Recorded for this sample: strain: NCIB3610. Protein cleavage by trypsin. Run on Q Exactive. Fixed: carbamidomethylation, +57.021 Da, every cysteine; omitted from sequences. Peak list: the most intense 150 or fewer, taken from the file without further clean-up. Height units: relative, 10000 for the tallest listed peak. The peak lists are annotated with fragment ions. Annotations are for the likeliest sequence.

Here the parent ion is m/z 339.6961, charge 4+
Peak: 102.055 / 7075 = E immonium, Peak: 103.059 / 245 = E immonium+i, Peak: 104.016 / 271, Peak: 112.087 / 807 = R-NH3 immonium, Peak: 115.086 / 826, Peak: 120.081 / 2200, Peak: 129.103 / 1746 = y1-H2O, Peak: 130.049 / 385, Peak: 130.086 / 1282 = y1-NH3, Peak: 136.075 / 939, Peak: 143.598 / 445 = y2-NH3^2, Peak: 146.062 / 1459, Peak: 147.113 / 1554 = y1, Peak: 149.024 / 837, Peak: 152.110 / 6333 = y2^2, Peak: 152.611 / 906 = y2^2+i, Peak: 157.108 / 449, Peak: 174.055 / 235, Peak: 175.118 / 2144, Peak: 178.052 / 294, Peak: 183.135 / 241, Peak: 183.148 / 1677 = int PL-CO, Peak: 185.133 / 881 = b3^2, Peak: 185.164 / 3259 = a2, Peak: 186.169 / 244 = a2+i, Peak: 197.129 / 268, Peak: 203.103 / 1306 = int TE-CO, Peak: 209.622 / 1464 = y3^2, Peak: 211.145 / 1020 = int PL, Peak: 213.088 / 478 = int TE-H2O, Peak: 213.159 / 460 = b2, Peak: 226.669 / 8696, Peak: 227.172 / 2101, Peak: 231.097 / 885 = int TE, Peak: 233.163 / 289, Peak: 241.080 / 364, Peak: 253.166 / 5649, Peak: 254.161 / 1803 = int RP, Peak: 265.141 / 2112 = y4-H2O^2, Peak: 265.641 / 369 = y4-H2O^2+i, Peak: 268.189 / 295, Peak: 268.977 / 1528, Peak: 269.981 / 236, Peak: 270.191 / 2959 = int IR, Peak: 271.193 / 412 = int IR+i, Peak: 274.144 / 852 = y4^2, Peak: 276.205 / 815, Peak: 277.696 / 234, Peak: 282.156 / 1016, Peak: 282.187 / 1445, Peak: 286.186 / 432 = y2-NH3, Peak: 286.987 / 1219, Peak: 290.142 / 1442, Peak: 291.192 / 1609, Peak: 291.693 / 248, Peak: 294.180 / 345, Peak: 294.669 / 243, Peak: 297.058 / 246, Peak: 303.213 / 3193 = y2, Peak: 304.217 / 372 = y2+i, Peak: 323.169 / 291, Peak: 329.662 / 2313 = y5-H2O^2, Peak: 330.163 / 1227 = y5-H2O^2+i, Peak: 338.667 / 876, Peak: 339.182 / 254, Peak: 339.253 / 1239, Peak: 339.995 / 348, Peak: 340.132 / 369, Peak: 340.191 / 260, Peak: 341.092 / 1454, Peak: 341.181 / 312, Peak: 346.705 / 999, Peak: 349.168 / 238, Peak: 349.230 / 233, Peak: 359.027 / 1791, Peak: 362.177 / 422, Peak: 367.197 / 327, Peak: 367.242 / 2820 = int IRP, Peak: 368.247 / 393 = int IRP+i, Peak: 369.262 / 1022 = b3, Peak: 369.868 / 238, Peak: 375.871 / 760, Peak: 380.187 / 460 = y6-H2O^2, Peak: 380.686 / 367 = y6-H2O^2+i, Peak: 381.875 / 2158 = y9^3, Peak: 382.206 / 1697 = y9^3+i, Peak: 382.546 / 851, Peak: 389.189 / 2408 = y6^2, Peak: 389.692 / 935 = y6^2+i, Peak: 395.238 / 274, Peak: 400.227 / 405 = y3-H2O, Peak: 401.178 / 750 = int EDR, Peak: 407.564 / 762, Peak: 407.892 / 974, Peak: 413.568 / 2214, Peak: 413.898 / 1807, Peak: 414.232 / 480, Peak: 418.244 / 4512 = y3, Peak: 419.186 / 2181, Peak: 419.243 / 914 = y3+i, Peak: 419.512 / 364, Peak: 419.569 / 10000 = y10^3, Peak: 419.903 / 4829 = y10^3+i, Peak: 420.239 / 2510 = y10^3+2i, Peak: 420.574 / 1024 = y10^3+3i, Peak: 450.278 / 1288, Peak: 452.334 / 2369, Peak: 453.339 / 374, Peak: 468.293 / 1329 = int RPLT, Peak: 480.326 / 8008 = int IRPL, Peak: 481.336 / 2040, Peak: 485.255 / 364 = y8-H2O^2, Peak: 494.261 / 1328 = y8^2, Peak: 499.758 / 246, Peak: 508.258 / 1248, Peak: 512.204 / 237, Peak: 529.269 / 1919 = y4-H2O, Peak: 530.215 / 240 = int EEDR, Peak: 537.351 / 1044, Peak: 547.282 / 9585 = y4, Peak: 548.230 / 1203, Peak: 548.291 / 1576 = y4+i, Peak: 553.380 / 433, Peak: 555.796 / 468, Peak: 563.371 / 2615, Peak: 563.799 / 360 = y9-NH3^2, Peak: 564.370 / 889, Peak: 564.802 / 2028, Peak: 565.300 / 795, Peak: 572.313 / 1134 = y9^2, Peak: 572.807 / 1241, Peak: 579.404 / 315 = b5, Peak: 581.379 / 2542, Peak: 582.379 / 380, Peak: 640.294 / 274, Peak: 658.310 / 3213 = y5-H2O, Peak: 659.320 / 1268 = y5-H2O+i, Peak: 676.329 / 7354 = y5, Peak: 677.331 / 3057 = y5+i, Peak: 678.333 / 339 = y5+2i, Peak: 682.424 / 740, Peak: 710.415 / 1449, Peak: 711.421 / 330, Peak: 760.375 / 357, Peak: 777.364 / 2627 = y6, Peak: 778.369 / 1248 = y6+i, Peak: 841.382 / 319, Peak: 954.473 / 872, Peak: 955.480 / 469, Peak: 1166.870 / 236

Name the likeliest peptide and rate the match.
{"VIRPLTEEDRK": "99%"}